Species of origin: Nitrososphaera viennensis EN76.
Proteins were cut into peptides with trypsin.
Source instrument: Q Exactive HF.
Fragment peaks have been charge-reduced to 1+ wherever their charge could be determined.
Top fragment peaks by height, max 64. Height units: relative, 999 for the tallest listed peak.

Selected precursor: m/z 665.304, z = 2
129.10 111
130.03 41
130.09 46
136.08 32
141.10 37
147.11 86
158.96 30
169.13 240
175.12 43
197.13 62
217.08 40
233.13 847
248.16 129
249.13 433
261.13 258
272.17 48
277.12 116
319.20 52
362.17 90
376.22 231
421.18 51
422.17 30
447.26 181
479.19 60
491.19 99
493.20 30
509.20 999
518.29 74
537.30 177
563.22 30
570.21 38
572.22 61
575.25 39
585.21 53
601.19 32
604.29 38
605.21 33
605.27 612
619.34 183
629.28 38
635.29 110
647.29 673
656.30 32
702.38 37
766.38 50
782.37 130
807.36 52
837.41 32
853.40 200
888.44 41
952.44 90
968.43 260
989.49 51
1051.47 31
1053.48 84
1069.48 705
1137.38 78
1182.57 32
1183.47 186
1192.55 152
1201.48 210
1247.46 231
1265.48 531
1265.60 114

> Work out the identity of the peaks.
{"147.11": "y1+ +K", "248.16": "y2+ +T", "319.20": "y3+ +A", "376.22": "y4+ +G", "447.26": "y5+ +A", "518.29": "y6+ +A", "619.34": "y7+ +T", "782.37": "y8+ +M(diox)", "853.40": "y9+ +A", "968.43": "y10+ +D", "1069.48": "y11+ +T", "1182.57": "y12+ +I", "261.13": "b2+ +M(ox)I", "362.17": "b3+ +T", "129.10": "y1-H2O+", "130.09": "y1-NH3+", "1051.47": "y11-H2O+", "197.13": "b2-CH4SO+", "233.13": "a2+", "656.30": "precursor-H2O++"}

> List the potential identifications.
M(ox)ITDAM(diox)TAAGATK (0.90)

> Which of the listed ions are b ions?
b2 and b3.